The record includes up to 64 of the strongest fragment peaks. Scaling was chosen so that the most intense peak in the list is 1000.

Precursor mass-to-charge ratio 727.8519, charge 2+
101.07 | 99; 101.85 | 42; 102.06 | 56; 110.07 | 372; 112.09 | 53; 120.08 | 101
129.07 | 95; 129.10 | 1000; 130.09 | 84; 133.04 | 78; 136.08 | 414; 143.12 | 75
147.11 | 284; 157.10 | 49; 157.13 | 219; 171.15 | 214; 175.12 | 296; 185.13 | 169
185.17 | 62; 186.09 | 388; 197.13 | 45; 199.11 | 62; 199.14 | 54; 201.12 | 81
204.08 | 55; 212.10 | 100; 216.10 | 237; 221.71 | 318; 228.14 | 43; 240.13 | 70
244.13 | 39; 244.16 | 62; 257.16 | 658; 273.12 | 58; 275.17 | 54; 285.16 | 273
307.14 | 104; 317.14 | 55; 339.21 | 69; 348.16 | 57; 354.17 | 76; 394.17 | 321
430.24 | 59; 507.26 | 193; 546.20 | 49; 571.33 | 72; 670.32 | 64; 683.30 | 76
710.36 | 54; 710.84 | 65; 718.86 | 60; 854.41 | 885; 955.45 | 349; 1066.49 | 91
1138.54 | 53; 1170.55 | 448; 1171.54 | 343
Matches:
#1 AGGVSQTPSYLSC(+57.02)K (confidence 99%)
Modifications: carbamidomethylation on C13 | Chemical formula: C61H99N17O22S | Intensity explained: 65% | Cleavages seen: 10 of 13 | Protein's organism: Homo sapiens | Observed mass: 1453.689 Da | Residues whose order the peaks leave open: A1-G2, S5-Q6, P8-S9
Peaks accounted for:
101.07 | 99 a2; 101.85 | 42 n/a; 102.06 | 56 n/a; 110.07 | 372 n/a; 112.09 | 53 n/a; 120.08 | 101 n/a
129.07 | 95 b2; 129.10 | 1000 y1-H2O; 130.09 | 84 y1-NH3; 133.04 | 78 imm C(cam); 136.08 | 414 imm Y; 143.12 | 75 n/a
147.11 | 284 y1; 157.10 | 49 int. GV; 157.13 | 219 n/a; 171.15 | 214 n/a; 175.12 | 296 n/a; 185.13 | 169 n/a
185.17 | 62 n/a; 186.09 | 388 b3; 197.13 | 45 n/a; 199.11 | 62 int. TP; 199.14 | 54 n/a; 201.12 | 81 int. LS
204.08 | 55 n/a; 212.10 | 100 n/a; 216.10 | 237 int. SQ; 221.71 | 318 n/a; 228.14 | 43 n/a; 240.13 | 70 n/a
244.13 | 39 int. GVS; 244.16 | 62 n/a; 257.16 | 658 a4; 273.12 | 58 n/a; 275.17 | 54 n/a; 285.16 | 273 b4
307.14 | 104 y2; 317.14 | 55 int. SQT; 339.21 | 69 n/a; 348.16 | 57 int. PSY; 354.17 | 76 n/a; 394.17 | 321 y3
430.24 | 59 n/a; 507.26 | 193 y4; 546.20 | 49 n/a; 571.33 | 72 n/a; 670.32 | 64 y5; 683.30 | 76 n/a
710.36 | 54 n/a; 710.84 | 65 n/a; 718.86 | 60 n/a; 854.41 | 885 y7; 955.45 | 349 y8; 1066.49 | 91 y9-NH3
1138.54 | 53 n/a; 1170.55 | 448 y10; 1171.54 | 343 n/a

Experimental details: The material is from Homo sapiens. The sample: material: liver tissue; method: LC-MS/MS, Q Exactive HF. Precursor fragmentation: HCD.